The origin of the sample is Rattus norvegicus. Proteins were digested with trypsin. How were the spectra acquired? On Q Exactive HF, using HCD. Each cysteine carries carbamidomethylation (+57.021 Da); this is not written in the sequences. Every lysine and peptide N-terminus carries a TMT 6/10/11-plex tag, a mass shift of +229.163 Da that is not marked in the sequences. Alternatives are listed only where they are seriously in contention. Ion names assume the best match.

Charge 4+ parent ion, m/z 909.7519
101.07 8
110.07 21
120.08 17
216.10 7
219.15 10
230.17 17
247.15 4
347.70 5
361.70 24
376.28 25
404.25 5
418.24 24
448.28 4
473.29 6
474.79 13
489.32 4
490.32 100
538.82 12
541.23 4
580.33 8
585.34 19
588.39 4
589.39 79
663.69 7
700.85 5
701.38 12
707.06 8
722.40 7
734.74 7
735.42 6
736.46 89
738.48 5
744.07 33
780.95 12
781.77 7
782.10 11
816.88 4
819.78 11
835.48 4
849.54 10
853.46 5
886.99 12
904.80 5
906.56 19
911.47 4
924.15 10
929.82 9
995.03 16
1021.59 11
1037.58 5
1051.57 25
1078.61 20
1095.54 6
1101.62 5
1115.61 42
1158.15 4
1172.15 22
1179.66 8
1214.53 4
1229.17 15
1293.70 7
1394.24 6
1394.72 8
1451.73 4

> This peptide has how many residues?
Its length is 28 residues.

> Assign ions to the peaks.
[(376.28, "y1+"), (490.32, "y2+"), (589.39, "y3+"), (736.46, "y4+"), (849.54, "y5+"), (906.56, "y6+"), (1021.59, "y7+"), (1078.61, "y8+"), (1179.66, "y9+"), (1293.70, "y10+"), (448.28, "b2+"), (585.34, "b3+"), (722.40, "b4+"), (361.70, "b4++"), (835.48, "b5+"), (418.24, "b5++"), (474.79, "b6++"), (538.82, "b7++"), (780.95, "b11++"), (886.99, "b13++"), (995.03, "b15++"), (663.69, "b15+++"), (1051.57, "b16++"), (701.38, "b16+++"), (1115.61, "b17++"), (744.07, "b17+++"), (1172.15, "b18++"), (781.77, "b18+++"), (1229.17, "b19++"), (819.78, "b19+++"), (853.46, "b20+++"), (929.82, "b23+++"), (473.29, "y2-NH3+"), (580.33, "b8-H2O++"), (216.10, "internal NT"), (219.15, "internal FV-CO"), (247.15, "internal FV"), (101.07, "Imm-Q"), (110.07, "Imm-H"), (120.08, "Imm-F"), (230.17, "cleaved tag"), (782.10, "b18+++ 13C")]

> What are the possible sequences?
{"AFHHLLQTLNRPDSELQLNTGN[+0.9840]GLFVNK": "secure"}